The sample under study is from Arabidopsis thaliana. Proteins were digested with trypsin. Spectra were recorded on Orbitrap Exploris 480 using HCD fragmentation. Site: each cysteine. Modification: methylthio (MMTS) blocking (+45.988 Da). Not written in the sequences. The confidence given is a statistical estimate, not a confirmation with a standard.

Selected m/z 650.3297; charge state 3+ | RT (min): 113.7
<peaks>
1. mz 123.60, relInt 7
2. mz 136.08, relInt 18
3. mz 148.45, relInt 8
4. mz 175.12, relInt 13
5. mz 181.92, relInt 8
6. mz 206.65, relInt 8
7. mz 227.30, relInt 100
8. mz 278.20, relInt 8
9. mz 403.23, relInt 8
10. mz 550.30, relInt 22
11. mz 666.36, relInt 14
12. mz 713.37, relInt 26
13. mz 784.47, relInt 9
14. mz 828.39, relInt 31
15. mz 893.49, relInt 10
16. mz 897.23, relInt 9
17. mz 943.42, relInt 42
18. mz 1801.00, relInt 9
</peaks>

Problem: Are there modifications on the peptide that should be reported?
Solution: No modifications to list.

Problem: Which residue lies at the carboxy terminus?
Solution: Arginine (R)

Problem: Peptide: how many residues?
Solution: Its length is 17 residues.

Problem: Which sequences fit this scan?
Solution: NPLNLGGINLDDYFVER, high

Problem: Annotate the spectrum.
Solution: immonium Y = 136.08; y1 = 175.12; y3 = 403.23; y4 = 550.30; b7 = 666.36; y5 = 713.37; y6 = 828.39; b9 = 893.49; y7 = 943.42

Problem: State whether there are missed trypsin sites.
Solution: The peptide contains none.